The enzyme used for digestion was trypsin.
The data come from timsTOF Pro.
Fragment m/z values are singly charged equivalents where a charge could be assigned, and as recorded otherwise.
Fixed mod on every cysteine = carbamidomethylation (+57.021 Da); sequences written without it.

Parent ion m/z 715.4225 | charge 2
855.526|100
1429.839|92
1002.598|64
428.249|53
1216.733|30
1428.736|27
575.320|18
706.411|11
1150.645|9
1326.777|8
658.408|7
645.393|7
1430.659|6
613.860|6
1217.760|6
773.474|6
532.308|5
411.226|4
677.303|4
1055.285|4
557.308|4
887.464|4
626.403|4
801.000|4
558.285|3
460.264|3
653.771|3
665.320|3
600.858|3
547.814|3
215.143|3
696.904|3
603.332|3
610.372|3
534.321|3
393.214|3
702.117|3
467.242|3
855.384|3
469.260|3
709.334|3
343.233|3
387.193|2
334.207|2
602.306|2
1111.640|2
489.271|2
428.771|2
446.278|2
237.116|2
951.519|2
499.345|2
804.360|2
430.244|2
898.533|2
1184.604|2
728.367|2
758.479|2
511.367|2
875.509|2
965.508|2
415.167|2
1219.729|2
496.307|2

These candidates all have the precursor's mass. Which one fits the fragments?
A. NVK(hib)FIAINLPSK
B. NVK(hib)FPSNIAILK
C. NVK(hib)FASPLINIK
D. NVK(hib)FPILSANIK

D, NVK(hib)FPILSANIK.

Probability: 0.90
Fragment ions: y5 = 532.308, y6 = 645.393, y7 = 758.479, y8 = 855.526, y9 = 1002.598, y10 = 1216.733, y11^2+ = 658.408, b3 = 428.249, b4 = 575.320, b7 = 898.533, b3-NH3 = 411.226, b4-H2O = 557.308, b4-NH3 = 558.285, precursor-H2O^2+ = 706.411, precursor = 1429.839